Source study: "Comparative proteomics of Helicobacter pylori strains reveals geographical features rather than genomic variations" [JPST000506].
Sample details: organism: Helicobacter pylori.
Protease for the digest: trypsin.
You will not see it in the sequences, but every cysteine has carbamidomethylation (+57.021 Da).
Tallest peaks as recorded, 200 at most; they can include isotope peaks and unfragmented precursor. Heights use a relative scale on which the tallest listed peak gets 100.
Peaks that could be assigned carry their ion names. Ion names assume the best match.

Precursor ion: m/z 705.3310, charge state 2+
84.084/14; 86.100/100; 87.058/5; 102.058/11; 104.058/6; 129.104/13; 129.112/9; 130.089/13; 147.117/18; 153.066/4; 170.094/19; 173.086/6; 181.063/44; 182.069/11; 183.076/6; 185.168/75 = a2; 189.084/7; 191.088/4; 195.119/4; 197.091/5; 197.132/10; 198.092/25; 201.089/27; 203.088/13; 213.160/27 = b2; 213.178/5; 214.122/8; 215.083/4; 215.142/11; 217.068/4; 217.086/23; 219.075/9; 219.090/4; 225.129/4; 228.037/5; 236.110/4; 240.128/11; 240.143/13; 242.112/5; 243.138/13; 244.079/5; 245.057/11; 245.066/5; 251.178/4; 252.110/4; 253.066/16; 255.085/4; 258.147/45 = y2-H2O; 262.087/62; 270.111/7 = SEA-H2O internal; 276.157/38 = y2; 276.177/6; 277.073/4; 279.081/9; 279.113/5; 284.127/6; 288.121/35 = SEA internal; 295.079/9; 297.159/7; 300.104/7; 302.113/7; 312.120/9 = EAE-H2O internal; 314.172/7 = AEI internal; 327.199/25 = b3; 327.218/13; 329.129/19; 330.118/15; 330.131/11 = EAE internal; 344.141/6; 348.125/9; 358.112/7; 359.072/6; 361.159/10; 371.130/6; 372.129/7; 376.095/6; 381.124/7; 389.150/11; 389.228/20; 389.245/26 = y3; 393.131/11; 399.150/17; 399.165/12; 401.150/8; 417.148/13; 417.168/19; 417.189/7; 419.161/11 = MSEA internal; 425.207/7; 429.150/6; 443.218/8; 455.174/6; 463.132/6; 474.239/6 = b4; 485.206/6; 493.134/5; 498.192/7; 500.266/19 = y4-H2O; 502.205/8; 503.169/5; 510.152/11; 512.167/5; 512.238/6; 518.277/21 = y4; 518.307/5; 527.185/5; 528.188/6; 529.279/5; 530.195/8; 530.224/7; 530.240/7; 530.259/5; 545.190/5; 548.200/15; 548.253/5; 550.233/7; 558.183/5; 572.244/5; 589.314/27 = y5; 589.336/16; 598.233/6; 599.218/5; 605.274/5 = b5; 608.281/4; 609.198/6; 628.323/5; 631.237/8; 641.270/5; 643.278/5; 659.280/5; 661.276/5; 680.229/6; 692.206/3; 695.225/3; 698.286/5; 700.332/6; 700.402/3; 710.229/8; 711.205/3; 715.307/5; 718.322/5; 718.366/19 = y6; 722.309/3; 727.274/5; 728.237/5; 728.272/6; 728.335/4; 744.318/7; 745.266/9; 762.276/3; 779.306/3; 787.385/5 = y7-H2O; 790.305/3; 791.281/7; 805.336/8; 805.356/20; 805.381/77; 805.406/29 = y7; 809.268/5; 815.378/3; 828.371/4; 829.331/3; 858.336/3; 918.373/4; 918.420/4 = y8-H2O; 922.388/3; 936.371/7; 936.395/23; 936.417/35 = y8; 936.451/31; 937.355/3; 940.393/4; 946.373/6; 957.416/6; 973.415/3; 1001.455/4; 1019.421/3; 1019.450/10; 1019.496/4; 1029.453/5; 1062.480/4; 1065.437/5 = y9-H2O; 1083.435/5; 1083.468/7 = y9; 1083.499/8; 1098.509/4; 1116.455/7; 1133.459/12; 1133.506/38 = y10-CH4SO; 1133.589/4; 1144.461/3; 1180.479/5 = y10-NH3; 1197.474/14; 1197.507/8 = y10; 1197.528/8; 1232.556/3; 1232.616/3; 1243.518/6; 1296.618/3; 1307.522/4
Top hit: IVNM(+15.99)MSEAEIEK
Conf.: highly likely
Lower-ranked matches: IVNMM(+15.99)SEAEIEK - less likely
The fragments leave the site open.
Elemental formula: C58H100N14O22S2 | Intensity explained: 26% | Cleavages seen: 9 of 11 | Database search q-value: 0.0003 | Protein: Cytochrome c-553 (HP_1227, O25825) | Residues: 47-58 | Protein's organism: Helicobacter pylori | Observed mass: 1408.647 Da | Residues the ladder does not order: I1-V2, E11-K12